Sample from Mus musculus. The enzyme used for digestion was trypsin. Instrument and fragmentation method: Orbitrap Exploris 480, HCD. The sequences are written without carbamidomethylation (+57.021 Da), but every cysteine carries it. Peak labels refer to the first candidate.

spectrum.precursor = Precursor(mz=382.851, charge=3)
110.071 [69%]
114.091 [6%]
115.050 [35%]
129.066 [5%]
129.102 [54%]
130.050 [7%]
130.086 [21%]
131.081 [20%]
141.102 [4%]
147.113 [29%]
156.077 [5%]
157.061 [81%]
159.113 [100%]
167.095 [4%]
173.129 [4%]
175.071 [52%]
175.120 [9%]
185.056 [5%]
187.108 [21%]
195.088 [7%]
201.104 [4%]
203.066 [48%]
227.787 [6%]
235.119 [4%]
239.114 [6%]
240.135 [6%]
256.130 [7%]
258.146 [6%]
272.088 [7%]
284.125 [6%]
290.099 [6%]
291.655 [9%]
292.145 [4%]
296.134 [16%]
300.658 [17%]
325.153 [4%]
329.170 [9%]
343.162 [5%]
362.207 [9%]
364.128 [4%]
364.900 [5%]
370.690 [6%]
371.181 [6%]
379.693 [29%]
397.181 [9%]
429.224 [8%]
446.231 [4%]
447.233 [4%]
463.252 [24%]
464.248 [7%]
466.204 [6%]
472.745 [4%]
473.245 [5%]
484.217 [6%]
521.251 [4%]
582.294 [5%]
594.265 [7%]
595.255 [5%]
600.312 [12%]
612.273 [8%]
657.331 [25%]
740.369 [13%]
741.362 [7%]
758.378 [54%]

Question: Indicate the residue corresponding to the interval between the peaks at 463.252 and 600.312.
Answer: The difference is 137.060, which corresponds to histidine (H), residue mass 137.059.

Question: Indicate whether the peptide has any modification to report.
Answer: Negative.

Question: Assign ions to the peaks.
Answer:
y1 +K	147.113
y3 +SQ	362.207
y4 +T	463.252
y5 +H	600.312
y5++	300.658
y6 +G	657.331
y6++	329.170
y7 +T	758.378
y7++	379.693
y8++ +V	429.224
y9++ +S	472.745
b2 +SD	203.066
b3 +S	290.099
y1-H2O	129.102
y1-NH3	130.086
y2-NH3	258.146
y5-H2O	582.294
y5-H2O++	291.655
y5-NH3++	292.145
y7-H2O	740.369
y7-H2O++	370.690
y7-NH3++	371.181
y10-H2O++	521.251
b2-H2O	185.056
b3-H2O	272.088
a2	175.071
int(SV-CO)	159.113
int(SV)	187.108
int(GH)	195.088
int(HT)	239.114
int(TGH)	296.134
int(TGHT)	397.181
imm(H)	110.071

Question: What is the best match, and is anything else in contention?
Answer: SDSVTGHTSQK, 0.99

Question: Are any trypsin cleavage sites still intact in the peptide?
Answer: Count: 0.

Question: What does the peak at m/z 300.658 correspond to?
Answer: The ion at m/z 300.658 is y5++, corresponding to the last 5 residues (HTSQK), charge 2+.

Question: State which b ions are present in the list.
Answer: b2 and b3.